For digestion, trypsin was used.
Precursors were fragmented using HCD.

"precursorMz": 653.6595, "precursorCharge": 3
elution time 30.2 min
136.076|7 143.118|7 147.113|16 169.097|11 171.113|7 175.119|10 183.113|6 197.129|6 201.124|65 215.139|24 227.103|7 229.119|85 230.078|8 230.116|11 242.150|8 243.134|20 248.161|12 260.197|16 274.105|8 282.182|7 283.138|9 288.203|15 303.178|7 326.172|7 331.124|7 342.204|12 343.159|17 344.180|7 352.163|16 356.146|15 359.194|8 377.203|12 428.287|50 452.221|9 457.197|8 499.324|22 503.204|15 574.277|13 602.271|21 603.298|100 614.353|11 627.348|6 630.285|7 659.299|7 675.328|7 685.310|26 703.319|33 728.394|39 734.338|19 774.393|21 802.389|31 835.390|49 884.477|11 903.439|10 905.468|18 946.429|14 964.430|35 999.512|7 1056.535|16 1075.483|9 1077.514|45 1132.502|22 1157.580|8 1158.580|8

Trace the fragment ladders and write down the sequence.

For precursor m/z 653.6595 and charge 3+: neutral mass 1957.957 Da.

y ions read from the C-terminal end; the starting point is water plus a proton (19.018):
y1 147.113: +128.095 = K
y2 260.197: +113.084 = L/I
y4 428.287: +168.090 = perhaps A + P (order unknown)
y5 499.324: +71.037 = A
y6 614.353: +115.029 = D
y7 728.394: +114.041 = N
y(n) 884.477: +156.083 = perhaps R, or G + V (order unknown)
y(n) 999.512: +115.035 = D
y(n) 1056.535: +57.023 = G
y(n) 1157.580: +101.045 = T
Beyond the last y ion, up to the whole peptide (MH+): 801.38 = a gap, not read here

Here is the b series, read from the N-terminus and starting from a proton (1.007):
b(n) 503.204: +502.197 = a gap, not read here
b(n) 602.271: +99.067 = V
b(n) 703.319: +101.048 = T
b(n) 802.389: +99.070 = V
b(n) 903.439: +101.050 = T
b(n) 1075.483: +172.044 = perhaps D + G (order unknown)
b(n) 1132.502: +57.019 = G

From b 1132.502, y 728.394 and the neutral mass: 99.08 = V

Reading, N- to C-terminus: [502.197]VTVTGDGVNDA[168.090]LK (unresolved stretches are given as masses). I and L are not distinguished.

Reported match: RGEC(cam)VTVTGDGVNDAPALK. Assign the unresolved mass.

502.197 Da is RGEC(cam), whose residues add up to 502.196.
168.090 Da is PA, whose residues add up to 168.090.
Peptide mass: 1957.953 Da (calculated).

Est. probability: 0.99
Fragment assignments: 147.113 y1 | 260.197 y2 | 428.287 y4 | 499.324 y5 | 614.353 y6 | 728.394 y7 | 884.477 y9 | 999.512 y10 | 1056.535 y11 | 1157.580 y12 | 503.204 b4 | 602.271 b5 | 703.319 b6 | 352.163 b6++ | 802.389 b7 | 903.439 b8 | 452.221 b8++ | 1075.483 b10 | 1132.502 b11 | 685.310 b6-H2O | 343.159 b6-H2O++ | 574.277 a5 | 675.328 a6 | 774.393 a7 | 230.078 internal-GDG | 274.105 internal-TGD | 282.182 internal-PAL | 331.124 internal-TGDG | 359.194 internal-TVTG | 1158.580 y12 13C